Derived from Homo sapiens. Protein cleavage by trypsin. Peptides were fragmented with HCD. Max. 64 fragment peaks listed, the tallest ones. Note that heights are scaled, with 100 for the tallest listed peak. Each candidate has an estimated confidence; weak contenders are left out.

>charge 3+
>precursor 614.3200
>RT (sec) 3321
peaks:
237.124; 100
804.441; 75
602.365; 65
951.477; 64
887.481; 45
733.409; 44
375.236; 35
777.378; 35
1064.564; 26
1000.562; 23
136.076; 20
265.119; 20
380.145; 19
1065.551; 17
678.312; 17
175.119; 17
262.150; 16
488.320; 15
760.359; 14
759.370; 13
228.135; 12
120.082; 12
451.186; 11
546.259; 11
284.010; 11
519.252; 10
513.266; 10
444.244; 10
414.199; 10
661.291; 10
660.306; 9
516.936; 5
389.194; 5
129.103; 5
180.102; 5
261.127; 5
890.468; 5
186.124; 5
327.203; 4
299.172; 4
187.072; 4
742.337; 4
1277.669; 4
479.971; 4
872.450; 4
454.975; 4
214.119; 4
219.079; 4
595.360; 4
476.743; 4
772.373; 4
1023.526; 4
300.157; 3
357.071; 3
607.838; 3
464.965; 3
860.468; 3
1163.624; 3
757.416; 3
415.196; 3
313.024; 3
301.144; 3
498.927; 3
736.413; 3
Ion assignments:
175.119: y1 +R
262.150: y2 +S
375.236: y3 +I
488.320: y4 +I
602.365: y5 +N
733.409: y6 +M
804.441: y7 +A
951.477: y8 +M[Oxidation]
1064.564: y9 +L
1163.624: y10 +V
1277.669: y11 +N
265.119: b2 +TY
380.145: b3 +D
451.186: b4 +A
678.312: b6 +LN
777.378: b7 +V
890.468: b8 +L
887.481: y8-CH4SO
1000.562: y9-CH4SO
546.259: b5-H2O
660.306: b6-H2O
661.291: b6-NH3
759.370: b7-H2O
760.359: b7-NH3
872.450: b8-H2O
237.124: a2
186.124: int. NV-CO
187.072: int. DA
214.119: int. NV
219.079: int. M[Oxidation]A
228.135: int. LN
261.127: int. LM[Oxidation]
299.172: int. ALN
300.157: int. DAL
327.203: int. LNV
414.199: int. DALN
136.076: Y immonium
Proposed peptide: TYDALNVLM[Oxidation]AMNIISR
Conf.: 99%
Modified residues: oxidation on M9
Chemical formula: C79H133N21O25S2
Calculated monoisotopic mass: 1839.9223 Da
Error: +8.6 ppm
Intensity explained: 84%
Backbone bonds with an ion: 14 of 15
Protein: Transcription factor Dp family member 3 (TFDP3, Q5H9I0)
Protein positions: 164-179
Neutral mass: 1839.938 Da